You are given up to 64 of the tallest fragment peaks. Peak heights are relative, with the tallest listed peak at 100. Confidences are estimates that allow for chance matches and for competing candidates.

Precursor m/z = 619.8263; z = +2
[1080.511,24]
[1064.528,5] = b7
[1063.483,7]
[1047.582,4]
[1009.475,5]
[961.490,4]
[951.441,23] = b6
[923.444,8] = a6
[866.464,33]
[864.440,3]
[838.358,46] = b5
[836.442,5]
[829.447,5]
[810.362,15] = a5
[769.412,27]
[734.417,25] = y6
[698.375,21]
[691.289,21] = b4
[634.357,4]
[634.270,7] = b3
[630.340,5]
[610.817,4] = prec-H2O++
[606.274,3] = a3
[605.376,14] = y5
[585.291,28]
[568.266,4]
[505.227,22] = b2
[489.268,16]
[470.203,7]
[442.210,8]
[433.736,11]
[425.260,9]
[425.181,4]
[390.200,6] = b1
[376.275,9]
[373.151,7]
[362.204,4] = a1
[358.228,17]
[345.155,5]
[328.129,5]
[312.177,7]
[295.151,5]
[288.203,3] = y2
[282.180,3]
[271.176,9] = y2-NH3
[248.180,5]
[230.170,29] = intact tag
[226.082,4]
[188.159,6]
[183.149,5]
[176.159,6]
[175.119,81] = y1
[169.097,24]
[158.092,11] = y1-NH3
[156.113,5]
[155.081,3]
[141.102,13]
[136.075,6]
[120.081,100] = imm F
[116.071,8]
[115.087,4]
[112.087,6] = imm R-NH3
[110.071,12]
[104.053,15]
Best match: [+229.1629]-C[+57.0215]DEGFLIR, probability 0.50; alternatively [+229.1629]-C[+57.0215]DEGFLLR, probability 0.50
Mass alone cannot separate the I and L versions.
Observed mass: 1237.638 Da

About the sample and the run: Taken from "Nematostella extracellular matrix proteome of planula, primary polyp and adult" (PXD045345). Sample: Nematostella vectensis. Conditions of this sample: material: decellularized mesoglea (extracellular matrix). The peptides result from digestion with trypsin. For these measurements the instrument was Q Exactive.